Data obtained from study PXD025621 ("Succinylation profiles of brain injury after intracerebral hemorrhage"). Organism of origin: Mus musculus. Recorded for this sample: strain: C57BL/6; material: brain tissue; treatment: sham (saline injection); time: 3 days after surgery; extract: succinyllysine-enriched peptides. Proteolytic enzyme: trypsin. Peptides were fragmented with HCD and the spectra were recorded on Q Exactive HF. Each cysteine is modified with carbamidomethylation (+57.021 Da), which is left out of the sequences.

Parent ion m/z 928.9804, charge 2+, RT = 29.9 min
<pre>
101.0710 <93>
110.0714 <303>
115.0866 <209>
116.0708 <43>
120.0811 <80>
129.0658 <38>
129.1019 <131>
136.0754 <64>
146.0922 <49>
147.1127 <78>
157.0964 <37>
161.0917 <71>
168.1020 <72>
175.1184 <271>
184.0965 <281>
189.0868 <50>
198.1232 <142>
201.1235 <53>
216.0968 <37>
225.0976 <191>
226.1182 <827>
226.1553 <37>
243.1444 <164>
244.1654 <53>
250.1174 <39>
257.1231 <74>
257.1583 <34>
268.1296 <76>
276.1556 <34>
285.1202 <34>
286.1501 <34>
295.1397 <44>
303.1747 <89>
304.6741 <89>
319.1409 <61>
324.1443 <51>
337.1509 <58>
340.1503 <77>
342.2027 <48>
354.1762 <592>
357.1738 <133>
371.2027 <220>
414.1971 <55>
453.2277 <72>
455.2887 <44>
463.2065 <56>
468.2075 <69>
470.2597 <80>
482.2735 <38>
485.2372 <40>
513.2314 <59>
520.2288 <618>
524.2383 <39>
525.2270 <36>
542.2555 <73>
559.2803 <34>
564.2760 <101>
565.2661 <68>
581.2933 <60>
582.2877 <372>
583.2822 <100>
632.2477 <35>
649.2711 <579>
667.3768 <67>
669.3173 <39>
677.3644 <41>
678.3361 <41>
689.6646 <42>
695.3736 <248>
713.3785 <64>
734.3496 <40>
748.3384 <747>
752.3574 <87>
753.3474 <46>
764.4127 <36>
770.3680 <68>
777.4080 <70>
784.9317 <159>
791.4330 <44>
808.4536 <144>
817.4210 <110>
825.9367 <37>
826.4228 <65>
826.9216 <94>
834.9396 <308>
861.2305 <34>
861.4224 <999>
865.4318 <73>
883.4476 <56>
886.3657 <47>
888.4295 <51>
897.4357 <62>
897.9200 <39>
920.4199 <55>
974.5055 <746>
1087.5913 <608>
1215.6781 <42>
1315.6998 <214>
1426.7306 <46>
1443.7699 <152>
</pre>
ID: TSPQQK[+100.0160]LIIVEGCQR - 0.99
PTMs: succinylation on K6
Molecular formula: C78H133N23O27S
Calculated mass: 1855.9462 Da
Intensity explained: 68%
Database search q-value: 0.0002
Observed mass: 1855.946 Da
Residues whose order the peaks leave open: T1-S2, P3-Q4
Peak assignments: imm. Q = 101.0710; a2 = 161.0917; y1 = 175.1184; b2 = 189.0868; int PQ-CO = 198.1232; int PQ = 226.1182; int QQ = 257.1231; b3-H2O = 268.1296; y2-NH3 = 286.1501; y2 = 303.1747; int K[+100.0160]L = 342.2027; int PQQ = 354.1762; int QK[+100.0160] = 357.1738; b4 = 414.1971; int K[+100.0160]LI = 455.2887; y3 = 463.2065; int QK[+100.0160]L = 470.2597; int QQK[+100.0160] = 485.2372; y4 = 520.2288; b5-NH3 = 525.2270; b5 = 542.2555; int PQQK[+100.0160] = 582.2877; y5-NH3 = 632.2477; y5 = 649.2711; int PQQK[+100.0160]L = 695.3736; y11-H2O 2+ = 713.3785; y6 = 748.3384; b6-H2O = 752.3574; b6 = 770.3680; y12-H2O 2+ = 777.4080; int PQQK[+100.0160]LI = 808.4536; y13-H2O 2+ = 825.9367; y13-NH3 2+ = 826.4228; y13-NH3 2+ M+1 = 826.9216; y13 2+ = 834.9396; y7 = 861.4224; b7-H2O = 865.4318; b7 = 883.4476; y8 = 974.5055; y9 = 1087.5913; y10 = 1315.6998; y11-NH3 = 1426.7306; y11 = 1443.7699